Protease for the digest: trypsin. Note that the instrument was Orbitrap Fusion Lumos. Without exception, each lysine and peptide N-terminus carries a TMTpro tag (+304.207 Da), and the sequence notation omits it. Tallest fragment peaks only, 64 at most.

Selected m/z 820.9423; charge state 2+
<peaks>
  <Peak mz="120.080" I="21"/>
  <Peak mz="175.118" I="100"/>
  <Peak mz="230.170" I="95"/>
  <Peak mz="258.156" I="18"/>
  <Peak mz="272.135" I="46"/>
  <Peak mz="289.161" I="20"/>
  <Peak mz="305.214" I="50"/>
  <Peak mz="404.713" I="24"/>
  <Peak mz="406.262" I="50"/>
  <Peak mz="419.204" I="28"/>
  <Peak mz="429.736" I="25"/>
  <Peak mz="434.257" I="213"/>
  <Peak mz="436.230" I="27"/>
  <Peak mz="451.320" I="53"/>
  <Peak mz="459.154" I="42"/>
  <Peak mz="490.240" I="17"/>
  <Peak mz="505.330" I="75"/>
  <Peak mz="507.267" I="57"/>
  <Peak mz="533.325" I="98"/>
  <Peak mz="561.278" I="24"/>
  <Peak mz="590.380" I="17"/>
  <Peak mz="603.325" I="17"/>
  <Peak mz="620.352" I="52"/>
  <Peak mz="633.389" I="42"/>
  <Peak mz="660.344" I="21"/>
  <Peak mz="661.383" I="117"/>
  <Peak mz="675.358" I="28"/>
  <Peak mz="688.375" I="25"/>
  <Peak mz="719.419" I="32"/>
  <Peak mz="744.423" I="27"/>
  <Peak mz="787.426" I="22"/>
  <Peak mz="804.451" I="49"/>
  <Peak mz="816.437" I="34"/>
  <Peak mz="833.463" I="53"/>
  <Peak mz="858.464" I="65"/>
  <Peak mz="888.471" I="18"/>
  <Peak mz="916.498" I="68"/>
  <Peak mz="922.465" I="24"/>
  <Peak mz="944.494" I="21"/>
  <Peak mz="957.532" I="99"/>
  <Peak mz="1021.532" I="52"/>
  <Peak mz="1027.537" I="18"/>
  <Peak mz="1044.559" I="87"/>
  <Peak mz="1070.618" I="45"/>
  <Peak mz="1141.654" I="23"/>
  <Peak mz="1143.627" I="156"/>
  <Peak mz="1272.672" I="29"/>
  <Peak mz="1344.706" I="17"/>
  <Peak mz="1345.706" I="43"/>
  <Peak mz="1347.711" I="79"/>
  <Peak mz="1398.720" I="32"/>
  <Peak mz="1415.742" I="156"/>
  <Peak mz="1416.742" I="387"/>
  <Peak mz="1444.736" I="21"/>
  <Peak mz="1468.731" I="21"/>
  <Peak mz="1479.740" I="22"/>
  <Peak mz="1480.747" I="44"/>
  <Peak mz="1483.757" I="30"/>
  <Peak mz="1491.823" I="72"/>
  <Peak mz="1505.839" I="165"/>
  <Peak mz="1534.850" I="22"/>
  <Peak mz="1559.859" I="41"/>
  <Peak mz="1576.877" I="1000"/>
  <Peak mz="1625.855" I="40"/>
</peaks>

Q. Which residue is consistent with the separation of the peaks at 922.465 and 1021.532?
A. The distance between the peaks is 99.067, which fits the residue mass of valine (V), 99.068.

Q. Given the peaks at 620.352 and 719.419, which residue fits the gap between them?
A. The distance between the peaks is 99.067, which fits the residue mass of valine (V), 99.068.

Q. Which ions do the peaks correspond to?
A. 175.118 y_1; 289.161 y_2; 436.230 y_3; 507.267 y_4; 620.352 y_5; 719.419 y_6; 833.463 y_7; 434.257 b_1; 533.325 b_2; 661.383 b_3; 922.465 b_5; 1021.532 b_6; 272.135 y_2-NH3; 419.204 y_3-NH3; 490.240 y_4-NH3; 603.325 y_5-NH3; 816.437 y_7-NH3; 916.498 y_8-CH4SO; 1044.559 y_9-CH4SO; 1143.627 y_10-CH4SO; 744.423 b_4-CH4SO; 858.464 b_5-CH4SO; 957.532 b_6-CH4SO; 1070.618 b_7-CH4SO; 1141.654 b_8-CH4SO; 406.262 a_1; 505.330 a_2; 633.389 a_3; 120.080 imm(F); 305.214 intact tag

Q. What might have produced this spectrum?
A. EVQM[Oxidation]NVLAFNR (0.99)

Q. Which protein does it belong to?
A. V-type proton ATPase subunit d 2 (Atp6v0d2, Q80SY3), residues 297 to 307.

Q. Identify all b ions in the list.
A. b1, b2, b3, b5 and b6.